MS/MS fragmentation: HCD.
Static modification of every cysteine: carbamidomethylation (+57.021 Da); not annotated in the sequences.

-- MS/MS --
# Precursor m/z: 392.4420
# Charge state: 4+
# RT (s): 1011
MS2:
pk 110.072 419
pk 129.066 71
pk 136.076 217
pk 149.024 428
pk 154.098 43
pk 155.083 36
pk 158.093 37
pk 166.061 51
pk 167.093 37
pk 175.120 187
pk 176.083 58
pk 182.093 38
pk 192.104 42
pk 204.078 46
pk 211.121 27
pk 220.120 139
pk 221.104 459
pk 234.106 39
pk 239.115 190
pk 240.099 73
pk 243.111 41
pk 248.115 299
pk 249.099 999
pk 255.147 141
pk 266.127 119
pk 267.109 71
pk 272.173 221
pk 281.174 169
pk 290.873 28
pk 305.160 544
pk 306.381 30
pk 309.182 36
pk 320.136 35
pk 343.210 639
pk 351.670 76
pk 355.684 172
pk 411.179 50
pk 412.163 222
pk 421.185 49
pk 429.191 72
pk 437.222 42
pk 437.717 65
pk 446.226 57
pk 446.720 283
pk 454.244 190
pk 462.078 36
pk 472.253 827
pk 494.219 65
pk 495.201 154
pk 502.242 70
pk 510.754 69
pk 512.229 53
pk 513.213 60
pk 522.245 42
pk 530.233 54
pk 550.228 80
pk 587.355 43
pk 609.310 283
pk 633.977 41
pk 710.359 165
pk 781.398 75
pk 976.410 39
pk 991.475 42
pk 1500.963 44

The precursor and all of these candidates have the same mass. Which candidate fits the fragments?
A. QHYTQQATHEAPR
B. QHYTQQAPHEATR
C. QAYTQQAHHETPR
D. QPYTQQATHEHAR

Chosen: A (QHYTQQATHEAPR). The number of matched b and y ions is 12 for A, 7 for B, 2 for C and 1 for D.

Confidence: 99%
Ions assigned: 110.07 [imm H], 136.08 [imm Y], 158.09 [y1-NH3+], 175.12 [y1+], 211.12 [int. TH-CO], 221.10 [int. TH-H2O], 239.12 [int. TH], 248.12 [b2-H2O+], 249.10 [b2-NH3+], 255.15 [y2-NH3+], 266.13 [b2+], 267.11 [int. HE], 272.17 [y2+], 305.16 [y5++], 343.21 [y3+], 355.68 [y6++], 411.18 [b3-H2O+], 412.16 [b3-NH3+], 429.19 [b3+], 446.23 [y8-H2O++], 446.72 [y8-NH3++], 454.24 [y4-H2O+], 472.25 [y4+], 502.24 [a4+], 512.23 [b4-H2O+], 513.21 [b4-NH3+], 530.23 [b4+], 609.31 [y5+], 710.36 [y6+], 781.40 [y7+]